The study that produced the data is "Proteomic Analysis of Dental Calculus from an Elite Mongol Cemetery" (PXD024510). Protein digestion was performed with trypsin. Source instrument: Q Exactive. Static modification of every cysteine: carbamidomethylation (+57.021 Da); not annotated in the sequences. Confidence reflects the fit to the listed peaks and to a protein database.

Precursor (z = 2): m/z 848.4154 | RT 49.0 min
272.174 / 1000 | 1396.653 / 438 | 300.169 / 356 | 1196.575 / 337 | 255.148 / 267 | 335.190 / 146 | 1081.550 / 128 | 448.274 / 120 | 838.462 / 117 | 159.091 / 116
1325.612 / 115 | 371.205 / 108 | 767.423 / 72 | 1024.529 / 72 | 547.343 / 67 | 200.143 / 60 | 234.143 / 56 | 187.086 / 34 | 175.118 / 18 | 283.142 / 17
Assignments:
234.14  y2 +SK
335.19  y3 +T
448.27  y4 +I
547.34  y5 +V
767.42  y7 +GY
838.46  y8 +A
1024.53  y10 +GE
1081.55  y11 +G
1196.58  y12 +N[+0.9840]
1325.61  y13 +E
1396.65  y14 +A
300.17  b2 +WI
371.21  b3 +A
272.17  a2
159.09  W immonium
Putative IDs:
- WIAEN[+0.9840]GGEAGYVITSK (near certain)
Mods: deamidation on N5
Calculated mass: 1694.8152 Da
Precursor mass error: +0.6 ppm
Bonds covered: 11 of 15
Order taken from the database: W1-I2, G7-E8, G10-Y11, S15-K16